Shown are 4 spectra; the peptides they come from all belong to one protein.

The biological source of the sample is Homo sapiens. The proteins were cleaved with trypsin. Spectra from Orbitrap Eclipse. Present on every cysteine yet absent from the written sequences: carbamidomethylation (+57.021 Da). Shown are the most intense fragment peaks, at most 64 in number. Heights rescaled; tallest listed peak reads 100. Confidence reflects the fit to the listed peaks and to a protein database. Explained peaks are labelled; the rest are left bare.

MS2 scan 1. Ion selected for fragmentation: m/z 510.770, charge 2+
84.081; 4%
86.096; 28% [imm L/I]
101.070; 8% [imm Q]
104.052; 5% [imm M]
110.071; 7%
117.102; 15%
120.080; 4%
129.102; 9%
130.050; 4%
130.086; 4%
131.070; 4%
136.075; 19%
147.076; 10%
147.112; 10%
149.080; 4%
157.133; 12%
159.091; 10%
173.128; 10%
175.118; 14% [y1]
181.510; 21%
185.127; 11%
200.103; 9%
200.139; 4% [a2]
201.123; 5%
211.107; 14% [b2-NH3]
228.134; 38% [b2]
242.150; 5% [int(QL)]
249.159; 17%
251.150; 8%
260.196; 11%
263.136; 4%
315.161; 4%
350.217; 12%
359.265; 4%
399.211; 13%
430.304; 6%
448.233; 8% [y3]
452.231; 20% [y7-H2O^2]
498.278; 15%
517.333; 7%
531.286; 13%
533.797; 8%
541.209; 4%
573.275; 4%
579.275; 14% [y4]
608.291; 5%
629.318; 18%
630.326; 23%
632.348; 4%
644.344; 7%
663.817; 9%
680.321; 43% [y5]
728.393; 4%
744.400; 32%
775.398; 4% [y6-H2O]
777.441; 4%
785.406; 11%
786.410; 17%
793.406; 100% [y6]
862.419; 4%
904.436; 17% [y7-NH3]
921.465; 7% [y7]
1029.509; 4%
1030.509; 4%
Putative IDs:
1. VQLTMCLR (confidence 99%)
Looks chimeric with: VIHLSNLPHSGYSDSAVLK/4 at m/z 510.02, with y1 = 147.112, y2 = 260.196, b3 = 350.217, y3 = 359.265, y4 = 430.304, y5 = 517.333

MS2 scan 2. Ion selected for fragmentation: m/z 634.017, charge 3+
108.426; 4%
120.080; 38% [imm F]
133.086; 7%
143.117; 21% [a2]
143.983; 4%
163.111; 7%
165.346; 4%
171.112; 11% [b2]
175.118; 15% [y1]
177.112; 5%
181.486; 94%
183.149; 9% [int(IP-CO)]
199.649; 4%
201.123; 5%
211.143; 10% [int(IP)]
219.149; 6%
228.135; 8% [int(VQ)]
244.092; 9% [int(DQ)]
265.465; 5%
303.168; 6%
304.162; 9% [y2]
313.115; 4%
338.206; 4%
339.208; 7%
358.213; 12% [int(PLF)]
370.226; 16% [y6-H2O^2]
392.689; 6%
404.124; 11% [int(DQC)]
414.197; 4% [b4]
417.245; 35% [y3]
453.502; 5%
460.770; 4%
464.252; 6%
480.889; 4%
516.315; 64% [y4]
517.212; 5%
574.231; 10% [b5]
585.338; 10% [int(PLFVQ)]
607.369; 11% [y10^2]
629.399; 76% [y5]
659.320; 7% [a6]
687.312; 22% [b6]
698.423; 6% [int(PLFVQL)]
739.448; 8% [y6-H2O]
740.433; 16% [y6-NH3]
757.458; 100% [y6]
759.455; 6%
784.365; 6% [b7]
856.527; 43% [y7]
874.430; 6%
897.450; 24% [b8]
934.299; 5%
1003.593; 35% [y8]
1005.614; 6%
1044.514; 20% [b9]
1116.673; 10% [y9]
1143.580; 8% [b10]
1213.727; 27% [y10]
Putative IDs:
1. GIDQCIPLFVQLVLER (confidence 99%)

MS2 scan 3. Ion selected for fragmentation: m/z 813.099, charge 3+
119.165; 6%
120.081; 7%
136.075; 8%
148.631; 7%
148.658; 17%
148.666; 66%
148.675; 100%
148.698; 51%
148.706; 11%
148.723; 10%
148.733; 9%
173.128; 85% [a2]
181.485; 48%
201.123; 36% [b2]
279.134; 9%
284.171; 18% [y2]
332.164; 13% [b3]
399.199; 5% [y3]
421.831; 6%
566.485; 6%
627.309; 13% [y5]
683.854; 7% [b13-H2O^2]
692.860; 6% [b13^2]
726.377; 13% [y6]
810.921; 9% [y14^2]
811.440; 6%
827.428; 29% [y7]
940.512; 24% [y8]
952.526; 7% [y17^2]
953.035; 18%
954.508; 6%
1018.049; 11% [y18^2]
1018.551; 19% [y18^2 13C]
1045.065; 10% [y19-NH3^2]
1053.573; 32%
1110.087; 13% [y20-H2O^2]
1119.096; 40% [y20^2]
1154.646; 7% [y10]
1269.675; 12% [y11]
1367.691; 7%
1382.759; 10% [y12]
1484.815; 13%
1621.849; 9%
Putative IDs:
1. TVMAMGILHTIDTILTVVEDHK (confidence 99%)

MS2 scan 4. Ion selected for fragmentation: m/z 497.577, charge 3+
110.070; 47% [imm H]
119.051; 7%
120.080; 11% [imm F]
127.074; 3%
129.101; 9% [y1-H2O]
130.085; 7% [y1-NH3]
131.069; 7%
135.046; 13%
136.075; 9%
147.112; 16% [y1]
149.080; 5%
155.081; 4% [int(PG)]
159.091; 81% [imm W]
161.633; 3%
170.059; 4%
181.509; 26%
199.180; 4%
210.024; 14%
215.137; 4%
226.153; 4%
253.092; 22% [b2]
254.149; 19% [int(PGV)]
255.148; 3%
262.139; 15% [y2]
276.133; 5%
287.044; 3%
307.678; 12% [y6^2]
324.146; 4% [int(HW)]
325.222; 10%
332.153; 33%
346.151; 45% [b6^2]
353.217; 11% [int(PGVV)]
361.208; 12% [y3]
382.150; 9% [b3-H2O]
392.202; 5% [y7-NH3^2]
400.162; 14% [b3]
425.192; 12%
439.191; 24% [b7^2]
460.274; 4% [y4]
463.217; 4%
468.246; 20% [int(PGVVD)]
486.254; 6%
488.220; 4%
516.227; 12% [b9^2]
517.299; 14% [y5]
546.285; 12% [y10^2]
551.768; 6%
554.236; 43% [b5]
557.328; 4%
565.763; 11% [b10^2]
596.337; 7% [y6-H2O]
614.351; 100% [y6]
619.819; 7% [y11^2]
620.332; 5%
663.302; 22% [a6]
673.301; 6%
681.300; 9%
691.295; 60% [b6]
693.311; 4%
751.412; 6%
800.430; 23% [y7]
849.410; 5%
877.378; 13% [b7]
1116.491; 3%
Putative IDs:
1. HDFPGHWPGVVDK (confidence 99%)

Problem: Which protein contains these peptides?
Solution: Importin-8 (IPO8, O15397).

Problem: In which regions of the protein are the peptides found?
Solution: VQLTMCLR (109-116), HDFPGHWPGVVDK (121-133), TVMAMGILHTIDTILTVVEDHK (605-626), GIDQCIPLFVQLVLER (753-768).

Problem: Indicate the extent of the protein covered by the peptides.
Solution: A total of 59 of 1037 residues (6%).